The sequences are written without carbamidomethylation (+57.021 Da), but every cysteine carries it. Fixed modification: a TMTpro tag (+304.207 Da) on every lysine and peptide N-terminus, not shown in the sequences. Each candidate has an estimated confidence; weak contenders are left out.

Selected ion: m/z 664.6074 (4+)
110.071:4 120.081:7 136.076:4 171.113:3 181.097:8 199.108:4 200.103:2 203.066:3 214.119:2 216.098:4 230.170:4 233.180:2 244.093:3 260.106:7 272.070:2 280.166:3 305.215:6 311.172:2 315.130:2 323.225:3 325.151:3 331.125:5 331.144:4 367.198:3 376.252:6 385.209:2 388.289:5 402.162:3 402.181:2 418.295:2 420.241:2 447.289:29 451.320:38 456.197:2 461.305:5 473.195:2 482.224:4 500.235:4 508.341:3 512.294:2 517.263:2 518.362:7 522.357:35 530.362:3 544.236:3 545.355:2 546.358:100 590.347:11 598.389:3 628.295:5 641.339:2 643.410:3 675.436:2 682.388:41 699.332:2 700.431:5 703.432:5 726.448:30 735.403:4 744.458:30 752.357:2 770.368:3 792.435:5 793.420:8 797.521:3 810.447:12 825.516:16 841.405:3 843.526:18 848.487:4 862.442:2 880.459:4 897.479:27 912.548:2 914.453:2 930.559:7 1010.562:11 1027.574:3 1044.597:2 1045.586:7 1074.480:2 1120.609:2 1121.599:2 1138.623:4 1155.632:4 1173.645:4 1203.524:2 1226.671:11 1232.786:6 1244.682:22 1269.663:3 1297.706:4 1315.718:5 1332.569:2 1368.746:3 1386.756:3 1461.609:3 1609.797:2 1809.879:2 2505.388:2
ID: AAVPTVSDQAAAMQLSQCAK
Certainty: very strong
Elemental formula: C100[13C]14H193N27[15N]4O36S2
Precursor mass error: -0.5 ppm
Bonds covered: 19 of 19
Neutral mass: 2654.400 Da
Assignments: 546.358 b3, 682.388 y3, 451.320 y1, 522.357 y2, 726.448 b5-H2O, 744.458 b5, 447.289 b2, 897.479 y5, 1244.682 b10, 843.526 b6, 825.516 b6-H2O, 810.447 y4, 1226.671 b10-H2O, 1010.562 y6, 181.097 PT-H2O internal, 793.420 y4-NH3, 930.559 b7, 1045.586 b8, 260.106 MQ internal, 518.362 a3, 376.252 b1, 305.215 cleaved tag, 792.435 y4-H2O, 331.125 SDQ internal, 1315.718 b11, 628.295 PTVSDQ internal, 331.144 AMQ internal, 1297.706 b11-H2O, 1138.623 y7, 500.235 PTVSD internal, 216.098 SQ internal, 1173.645 b9, 880.459 y5-NH3, 1155.632 b9-H2O, 199.108 PT internal, 244.093 DQ internal, 203.066 SD internal, 1027.574 b8-H2O, 643.410 b4, 1386.756 b12, 402.162 SDQA internal, 1368.746 b12-H2O, 1269.663 y8, 171.113 AV internal, 1121.599 y7-NH3, 912.548 b7-H2O, 214.119 AAA internal, 315.130 DQA internal, 385.209 PTVS internal, 200.103 QA internal, 1120.609 y7-H2O, 402.181 AAMQ internal

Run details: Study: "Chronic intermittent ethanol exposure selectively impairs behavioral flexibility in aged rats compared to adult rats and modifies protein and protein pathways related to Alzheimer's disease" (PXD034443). The sample is from Rattus norvegicus. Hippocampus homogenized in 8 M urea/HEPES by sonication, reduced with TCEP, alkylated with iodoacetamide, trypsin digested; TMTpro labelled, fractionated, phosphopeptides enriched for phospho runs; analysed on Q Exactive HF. The sample: material: hippocampus; time: young adult (8 weeks old at start); tmt mix: ethanol gavage and water gavage rats; fraction: 4. The peptides come from proteins digested with trypsin. Instrument of acquisition: Q Exactive HF.